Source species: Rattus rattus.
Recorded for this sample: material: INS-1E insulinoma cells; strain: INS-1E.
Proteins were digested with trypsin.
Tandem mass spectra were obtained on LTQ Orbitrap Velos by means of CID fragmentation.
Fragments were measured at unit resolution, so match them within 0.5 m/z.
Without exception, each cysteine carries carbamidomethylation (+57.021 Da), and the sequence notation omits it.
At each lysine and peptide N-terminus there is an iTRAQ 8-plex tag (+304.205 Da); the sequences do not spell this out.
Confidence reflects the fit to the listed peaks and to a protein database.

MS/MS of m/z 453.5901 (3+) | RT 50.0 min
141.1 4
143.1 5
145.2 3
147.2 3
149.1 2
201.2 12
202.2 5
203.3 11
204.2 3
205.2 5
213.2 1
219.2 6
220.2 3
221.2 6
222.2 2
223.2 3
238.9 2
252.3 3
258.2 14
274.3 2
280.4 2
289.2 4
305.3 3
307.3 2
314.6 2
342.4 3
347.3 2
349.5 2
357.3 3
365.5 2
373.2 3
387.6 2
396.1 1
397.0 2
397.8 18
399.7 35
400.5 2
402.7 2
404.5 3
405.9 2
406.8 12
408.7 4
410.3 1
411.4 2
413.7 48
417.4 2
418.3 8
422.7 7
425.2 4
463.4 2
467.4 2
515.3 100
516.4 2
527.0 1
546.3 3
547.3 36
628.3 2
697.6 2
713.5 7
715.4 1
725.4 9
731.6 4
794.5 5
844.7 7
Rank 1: ELPSIPENR
How sure: confident
Runners-up: none in contention
Precursor error: -1.7 ppm; Cleavages seen: 5 of 8; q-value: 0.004; Neutral mass: 1357.748 Da; Order not shown by the fragments: E1-L2, P3-S4, N8-R9
Fragment matches: 515.3 y4; 413.7 b5-18^2+; 547.3 b2; 397.8 y7-18^2+; 258.2 y4^2+; 406.8 y7^2+; 418.3 y3; 844.7 b5; 713.5 b4-18; 289.2 y2; 731.6 b4; 516.4 y4 iso1